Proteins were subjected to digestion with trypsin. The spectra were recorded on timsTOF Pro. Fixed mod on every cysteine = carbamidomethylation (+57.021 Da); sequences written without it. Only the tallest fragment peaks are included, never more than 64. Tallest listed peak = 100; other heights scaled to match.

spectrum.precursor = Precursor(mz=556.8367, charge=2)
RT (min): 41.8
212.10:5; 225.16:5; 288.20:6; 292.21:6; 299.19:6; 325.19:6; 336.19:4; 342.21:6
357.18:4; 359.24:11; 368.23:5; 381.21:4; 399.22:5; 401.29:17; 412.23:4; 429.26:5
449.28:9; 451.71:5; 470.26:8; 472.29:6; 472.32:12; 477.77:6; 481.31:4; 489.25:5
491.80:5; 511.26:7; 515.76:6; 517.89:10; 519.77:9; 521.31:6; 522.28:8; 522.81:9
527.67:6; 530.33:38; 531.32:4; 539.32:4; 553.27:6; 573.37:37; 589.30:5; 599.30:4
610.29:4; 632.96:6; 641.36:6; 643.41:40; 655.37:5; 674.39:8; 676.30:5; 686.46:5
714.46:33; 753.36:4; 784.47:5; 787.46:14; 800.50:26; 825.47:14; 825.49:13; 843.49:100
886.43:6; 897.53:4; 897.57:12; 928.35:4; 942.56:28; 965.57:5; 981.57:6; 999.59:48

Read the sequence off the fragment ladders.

Neutral mass 1111.659 Da (precursor m/z 556.8367, 2+).

y series, read from the C-terminus, beginning at water plus a proton (19.018):
y2 288.20: +269.18 = maybe L/I + R; order not shown
y3 401.29: +113.09 = L/I
y4 530.33: +129.04 = E
y5 643.41: +113.08 = L/I
y6 714.46: +71.05 = A
y7 843.49: +129.03 = E
y8 942.56: +99.07 = V
y9 999.59: +57.03 = G
From the last y ion up to MH+: 113.08 = L/I

The b series goes from the N-terminus, and its starting value is a proton (1.007):
b ion 399.22: +398.21 = an unresolved gap
b ion 470.26: +71.04 = A
b ion 825.47: +355.21 = an unresolved gap
From the end of the b ladder to the whole peptide (MH+, less water): 269.19 = maybe L/I + R; order not shown

Reading, N- to C-terminus: LGVEALEL<269.18> (unresolved stretches are given as masses). Mass does not tell L from I, so L stands for either.

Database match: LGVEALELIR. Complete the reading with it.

269.18 Da is IR, whose residues add up to 269.185.
The peptide's calculated mass is 1111.660 Da.

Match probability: 99%
Fragment assignments:
- 288.20: y2
- 381.21: b4-H2O
- 399.22: b4
- 401.29: y3
- 470.26: b5
- 530.33: y4
- 643.41: y5
- 714.46: y6
- 825.47: b8
- 825.49: y7-H2O
- 843.49: y7
- 942.56: y8
- 981.57: y9-H2O
- 999.59: y9